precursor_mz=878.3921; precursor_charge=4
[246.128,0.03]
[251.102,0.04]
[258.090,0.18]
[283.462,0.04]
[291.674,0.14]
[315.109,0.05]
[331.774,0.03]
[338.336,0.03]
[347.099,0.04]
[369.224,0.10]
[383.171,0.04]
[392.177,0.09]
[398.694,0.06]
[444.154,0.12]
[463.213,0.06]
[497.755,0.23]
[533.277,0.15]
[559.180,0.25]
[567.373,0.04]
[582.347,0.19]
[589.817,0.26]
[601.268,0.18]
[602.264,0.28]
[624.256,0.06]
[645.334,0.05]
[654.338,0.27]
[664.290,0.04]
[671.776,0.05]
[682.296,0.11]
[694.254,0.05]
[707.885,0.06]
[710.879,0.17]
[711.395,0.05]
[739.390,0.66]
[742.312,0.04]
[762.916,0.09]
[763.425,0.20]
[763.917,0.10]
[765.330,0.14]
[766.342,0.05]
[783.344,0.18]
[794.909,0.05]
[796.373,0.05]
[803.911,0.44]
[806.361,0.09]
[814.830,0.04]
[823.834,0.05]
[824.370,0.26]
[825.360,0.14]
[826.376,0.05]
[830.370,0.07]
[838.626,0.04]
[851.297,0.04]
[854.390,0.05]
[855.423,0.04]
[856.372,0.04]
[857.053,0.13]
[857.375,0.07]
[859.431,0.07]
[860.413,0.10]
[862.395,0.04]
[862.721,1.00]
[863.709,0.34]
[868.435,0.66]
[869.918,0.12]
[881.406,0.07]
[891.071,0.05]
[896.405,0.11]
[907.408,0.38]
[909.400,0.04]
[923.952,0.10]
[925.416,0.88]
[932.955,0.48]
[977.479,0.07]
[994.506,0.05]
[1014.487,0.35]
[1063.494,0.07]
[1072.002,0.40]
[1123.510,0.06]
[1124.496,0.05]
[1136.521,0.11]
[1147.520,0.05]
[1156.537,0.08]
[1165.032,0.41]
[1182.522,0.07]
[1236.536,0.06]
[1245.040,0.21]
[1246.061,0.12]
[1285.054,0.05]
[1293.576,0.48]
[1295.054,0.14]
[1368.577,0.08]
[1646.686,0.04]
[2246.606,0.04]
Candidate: AAPSHC(cam)SLTPC(cam)GEDYEEEGLELAPEADGRPPR (99%)
Mods: carbamidomethylation on C6 and carbamidomethylation on C11
Formula: C146H224N42O55S2
Theoretical neutral mass: 3509.5464 Da
Precursor mass error: -2.0 ppm
Cleavages seen: 20 of 31
Order taken from the database: P3-C6, S7-L8, P24-D27, G28-R29, P30-R32
Annotation: {"int. PC(cam)": 258.090, "y5++": 291.674, "y3": 369.224, "int. PC(cam)GE": 444.154, "b9++": 463.213, "y9++": 497.755, "y10++": 533.277, "int. PC(cam)GED": 559.180, "y5": 582.347, "y11++": 589.817, "b6": 624.256, "y12-H2O++": 645.334, "y12++": 654.338, "int. PSHC(cam)SL": 682.296, "y13++": 710.879, "y14++": 739.390, "y15-H2O++": 794.909, "a8": 796.373, "y15++": 803.911, "b8-H2O": 806.361, "b15-H2O++": 814.830, "b15++": 823.834, "b8": 824.370, "y22+++": 830.370, "y16-H2O++": 859.431, "y23+++": 862.721, "y16++": 868.435, "y24+++": 896.405, "b9-H2O": 907.408, "y17-H2O++": 923.952, "b9": 925.416, "y17++": 932.955, "y9-NH3": 977.479, "y9": 994.506, "y18++": 1014.487, "y19-NH3++": 1063.494, "y19++": 1072.002, "y30+++": 1123.510, "y20++": 1136.521, "y21++": 1165.032, "y22-NH3++": 1236.536, "y22++": 1245.040, "y23-NH3++": 1285.054, "y23++": 1293.576, "b13": 1368.577}

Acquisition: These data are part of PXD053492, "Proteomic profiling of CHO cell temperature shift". Sample origin: Cricetulus griseus. Sample details: strain: CHO-K1 (monoclonal antibody producing); material: cells; medium: SFM-II; treatment: 37 °C (no shift). The peptides result from digestion with trypsin. Fragmentation by HCD; spectra measured on Orbitrap Eclipse.